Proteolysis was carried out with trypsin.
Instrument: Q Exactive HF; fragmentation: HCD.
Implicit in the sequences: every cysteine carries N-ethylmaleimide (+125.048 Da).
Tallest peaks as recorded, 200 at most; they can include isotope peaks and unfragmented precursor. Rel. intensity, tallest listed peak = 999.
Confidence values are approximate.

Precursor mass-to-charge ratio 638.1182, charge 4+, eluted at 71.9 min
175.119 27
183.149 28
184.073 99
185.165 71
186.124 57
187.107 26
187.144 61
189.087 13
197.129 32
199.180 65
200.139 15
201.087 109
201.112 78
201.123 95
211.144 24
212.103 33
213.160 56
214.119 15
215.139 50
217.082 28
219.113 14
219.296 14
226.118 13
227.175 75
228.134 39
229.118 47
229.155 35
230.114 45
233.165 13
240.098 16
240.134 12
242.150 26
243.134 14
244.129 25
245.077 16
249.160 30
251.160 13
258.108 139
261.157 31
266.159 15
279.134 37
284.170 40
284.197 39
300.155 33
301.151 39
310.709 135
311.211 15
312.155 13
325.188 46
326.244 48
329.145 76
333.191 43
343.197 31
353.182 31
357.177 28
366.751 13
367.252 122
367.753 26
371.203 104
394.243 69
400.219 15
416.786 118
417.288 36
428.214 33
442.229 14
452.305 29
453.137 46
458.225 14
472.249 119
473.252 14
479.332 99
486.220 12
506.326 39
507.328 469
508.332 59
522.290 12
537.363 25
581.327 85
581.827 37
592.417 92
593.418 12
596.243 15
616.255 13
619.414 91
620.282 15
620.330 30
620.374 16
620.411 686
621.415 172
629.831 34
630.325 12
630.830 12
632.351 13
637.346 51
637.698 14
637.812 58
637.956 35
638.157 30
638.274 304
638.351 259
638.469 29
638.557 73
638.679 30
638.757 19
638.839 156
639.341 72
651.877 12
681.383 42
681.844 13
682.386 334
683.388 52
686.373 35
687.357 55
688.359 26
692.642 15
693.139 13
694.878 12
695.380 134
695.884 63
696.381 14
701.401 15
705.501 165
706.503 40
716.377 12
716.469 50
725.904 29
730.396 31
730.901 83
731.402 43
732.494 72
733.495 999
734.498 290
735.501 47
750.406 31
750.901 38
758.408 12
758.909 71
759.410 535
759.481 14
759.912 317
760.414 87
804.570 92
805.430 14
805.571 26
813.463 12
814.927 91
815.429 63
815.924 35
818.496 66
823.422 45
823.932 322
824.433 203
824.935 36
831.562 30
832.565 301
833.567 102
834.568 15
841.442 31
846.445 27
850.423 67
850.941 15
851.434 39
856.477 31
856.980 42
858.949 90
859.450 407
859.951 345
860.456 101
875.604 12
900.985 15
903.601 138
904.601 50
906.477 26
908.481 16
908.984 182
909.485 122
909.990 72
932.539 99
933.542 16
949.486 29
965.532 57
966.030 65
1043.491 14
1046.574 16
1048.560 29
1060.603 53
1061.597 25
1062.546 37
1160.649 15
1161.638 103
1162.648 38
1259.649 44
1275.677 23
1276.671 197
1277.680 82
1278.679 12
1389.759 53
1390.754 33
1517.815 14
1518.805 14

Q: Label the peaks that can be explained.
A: y2 +EK(+8) (284.170); y3 +S (371.203); y4 +T (472.249); y6 +PI (682.386); y7 +K(+8) (818.496); y8 +N (932.539); y9 +Q (1060.603); y10 +T (1161.638); y10^2+ (581.327); y11 +D (1276.671); y12 +I (1389.759); y12^2+ (695.380); y13^2+ +A (730.901); y14 +G (1517.815); y14^2+ (759.410); y15^2+ +E (823.932); y16^2+ +A (859.450); y17^2+ +V (908.984); y18^2+ +I (965.532); b3 +R(+10)LN (394.243); b4 +I (507.328); b5 +I (620.411); b5^2+ (310.709); b6 +I (733.495); b6^2+ (367.252); b7 +V (832.565); b7^2+ (416.786); b8 +A (903.601); b8^2+ (452.305); y2-H2O (266.159); y9-NH3^2+ (522.290); y11-NH3 (1259.649); y11-H2O^2+ (629.831); y11-NH3^2+ (630.325); y12-H2O^2+ (686.373); y14-H2O^2+ (750.406); y14-NH3^2+ (750.901); y15-H2O^2+ (814.927); y16-NH3^2+ (850.941); b6-NH3 (716.469); a4 (479.332); a5 (592.417); a6 (705.501); a7 (804.570); a8 (875.604); internal-PI-CO (183.149); internal-IV-CO (185.165); internal-IT-CO (187.144); internal-TS (189.087); internal-IT-H2O (197.129); internal-II-CO (199.180); internal-LN-CO (200.139); internal-AE (201.087); internal-ID-CO (201.123); internal-PI (211.144); internal-TQ-H2O (212.103); internal-IV (213.160); internal-IT (215.139); internal-DT (217.082); internal-II (227.175); internal-LN (228.134); internal-ID (229.118); internal-TQ (230.114); internal-AEG-H2O (240.098); internal-GAI (242.150); internal-NK(+8) (251.160); internal-AEG (258.108); internal-IVA (284.197); internal-VAE (300.155); internal-IIV (326.244); internal-AEGA (329.145); internal-VAEG (357.177); internal-IDTQ (458.225); b5^2+ iso1 (311.211); b6^2+ iso1 (367.753); b7^2+ iso1 (417.288); y4 iso1 (473.252); b4 iso1 (508.332); y10^2+ iso1 (581.827); a5 iso1 (593.418); b5 iso1 (621.415); y11-NH3^2+ iso1 (630.830); y6 iso1 (683.388); y12^2+ iso1 (695.884); y12^2+ iso2 (696.381); a6 iso1 (706.503); y13^2+ iso1 (731.402); b6 iso1 (734.498); b6 iso2 (735.501); y14^2+ iso1 (759.912); y14^2+ iso2 (760.414); a7 iso1 (805.571); y15-H2O^2+ iso1 (815.429); y15-H2O^2+ iso2 (815.924); y15^2+ iso1 (824.433); y15^2+ iso2 (824.935); b7 iso1 (833.567); b7 iso2 (834.568); y16^2+ iso1 (859.951); y16^2+ iso2 (860.456); b8 iso1 (904.601); y17^2+ iso1 (909.485); y17^2+ iso2 (909.990); y8 iso1 (933.542); y18^2+ iso1 (966.030); y9 iso1 (1061.597); y10 iso1 (1162.648); y11 iso1 (1277.680); y11 iso2 (1278.679); y12 iso1 (1390.754)

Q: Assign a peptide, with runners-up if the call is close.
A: R(+10)LNIIIVAEGAIDTQNK(+8)PITSEK(+8)
Match probability: 99%
Alternatives: -

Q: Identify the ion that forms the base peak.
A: m/z 733.495 is due to b6, that is, the first 6 residues (RLNIII), charge 1+.

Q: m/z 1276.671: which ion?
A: m/z: 1276.671 | Ion: y11 | Description: the last 11 residues (DTQNKPITSEK), charge 1+

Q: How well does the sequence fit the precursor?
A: theoretical_mz=638.1181; error=+0.1 ppm.

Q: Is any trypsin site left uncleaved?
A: Missed cleavages: none.